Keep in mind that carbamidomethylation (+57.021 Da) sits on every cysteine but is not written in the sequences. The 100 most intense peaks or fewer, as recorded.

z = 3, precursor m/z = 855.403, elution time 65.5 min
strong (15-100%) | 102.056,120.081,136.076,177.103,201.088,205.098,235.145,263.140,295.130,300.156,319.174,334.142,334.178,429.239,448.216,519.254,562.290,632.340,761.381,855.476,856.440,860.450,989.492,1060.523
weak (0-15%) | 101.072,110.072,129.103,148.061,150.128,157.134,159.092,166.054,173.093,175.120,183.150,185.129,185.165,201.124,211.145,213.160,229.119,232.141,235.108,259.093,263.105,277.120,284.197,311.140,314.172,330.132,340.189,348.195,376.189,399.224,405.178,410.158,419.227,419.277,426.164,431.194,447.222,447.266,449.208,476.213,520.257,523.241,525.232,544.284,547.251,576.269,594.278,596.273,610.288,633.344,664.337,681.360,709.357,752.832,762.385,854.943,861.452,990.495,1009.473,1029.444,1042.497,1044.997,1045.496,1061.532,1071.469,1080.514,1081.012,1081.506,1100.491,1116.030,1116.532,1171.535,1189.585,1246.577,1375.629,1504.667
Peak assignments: 175.120 y(1), 232.141 y(2), 319.174 y(3), 448.216 y(4), 519.254 y(5), 632.340 y(6), 761.381 y(7), 860.450 y(8), 989.492 y(9), 1189.585 y(11), 1009.473 y(18)(2+), 1044.997 y(19)(2+), 1080.514 y(20)(2+), 1116.030 y(21)(2+), 205.098 b(2), 334.142 b(3), 405.178 b(4), 476.213 b(5), 547.251 b(6), 1246.577 b(12), 1375.629 b(13), 1504.667 b(14), 752.832 b(14)(2+), 431.194 y(4)-NH3, 1171.535 y(22)-H2O(2+), 1042.497 b(10)-H2O, 177.103 a(2), 300.156 internal AEV, 314.172 internal ELA, 330.132 internal EEA, 102.056 immonium E, 120.081 immonium F, 520.257 y(5) iso1, 633.344 y(6) iso1, 762.385 y(7) iso1, 861.452 y(8) iso1, 990.495 y(9) iso1, 1045.496 y(19)(2+) iso1, 1081.012 y(20)(2+) iso1, 1081.506 y(20)(2+) iso2, 1116.532 y(21)(2+) iso1
Proposed sequence: GFEAAALRDEGEEEAEVELAESGR (0.99)
Chemical formula: C106H166N30O44
Calculated monoisotopic mass: 2563.1674 Da
Cleavages seen: 17 of 23
Organism: Homo sapiens
Specificity: one end was not made by the enzyme

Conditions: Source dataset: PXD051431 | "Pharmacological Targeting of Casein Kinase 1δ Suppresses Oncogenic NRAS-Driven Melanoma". Sample: Homo sapiens. Conditions of this sample: strain: SK-MEL-103; material: cells; treatment: bait: FLAG-S-NRAS Q61R; extract: tandem affinity purification (anti-FLAG then S-protein). The protein sample was treated with trypsin for digestion. How were the spectra acquired? On Q Exactive, using HCD.